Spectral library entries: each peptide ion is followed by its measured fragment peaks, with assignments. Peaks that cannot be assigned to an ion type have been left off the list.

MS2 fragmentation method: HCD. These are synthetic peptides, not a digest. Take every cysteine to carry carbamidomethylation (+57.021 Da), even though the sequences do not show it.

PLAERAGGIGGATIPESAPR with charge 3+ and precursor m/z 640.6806
183.149 <35> (a2+)
211.144 <39> (b2+)
215.139 <12> (int. TI)
328.671 <283> (y6++)
385.215 <34> (y7++)
430.240 <29> (y4+)
433.246 <30> (b9++)
461.758 <27> (b10++)
490.269 <41> (b11++)
525.788 <134> (b12++)
559.281 <19> (y5+)
567.306 <380> (b13-H2O++)
576.312 <395> (b13++)
623.848 <343> (b14-H2O++)
632.854 <272> (b14++)
634.679 <188> (precursor-H2O+++)
656.335 <1000> (y6+)
745.904 <11> (b16++)
752.401 <11> (b8+)
769.419 <61> (y7+)
819.929 <15> (y17++)
855.449 <150> (y18++)
865.489 <38> (b9+)
870.468 <76> (y8+)
911.990 <43> (y19++)
941.498 <12> (y9+)
979.540 <15> (b11+)
1050.576 <38> (b12+)
1055.556 <25> (y11+)
1133.609 <40> (b13-H2O+)
1151.614 <60> (b13+)
1264.700 <93> (b14+)
Match confidence: 0.99

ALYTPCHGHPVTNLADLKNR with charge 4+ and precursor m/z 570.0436
136.076 <230> (Y immonium)
157.134 <484> (a2+)
169.133 <50> (int. PV-CO)
185.128 <221> (b2+)
197.128 <37> (int. PV)
237.123 <94> (int. YT-CO)
265.118 <120> (int. YT)
265.674 <105> (y4++)
348.191 <68> (b3+)
414.238 <44> (y11+++)
449.240 <56> (b4+)
483.250 <47> (y17++++)
524.013 <148> (y18++++)
524.265 <193> (y18++++ isotope)
552.288 <63> (y19++++)
552.535 <88> (y19++++ isotope)
565.542 <166> (precursor-H2O++++)
565.794 <267> (precursor-H2O++++ isotope)
610.312 <1000> (y16+++)
620.854 <144> (y11++)
643.995 <457> (y17+++)
644.329 <632> (y17+++ isotope)
645.369 <51> (y5+)
698.350 <830> (y18+++)
716.404 <63> (y6+)
717.895 <47> (y13++)
786.423 <51> (y14++)
914.966 <155> (y16++)
1044.578 <39> (y9+)
Match confidence: 0.99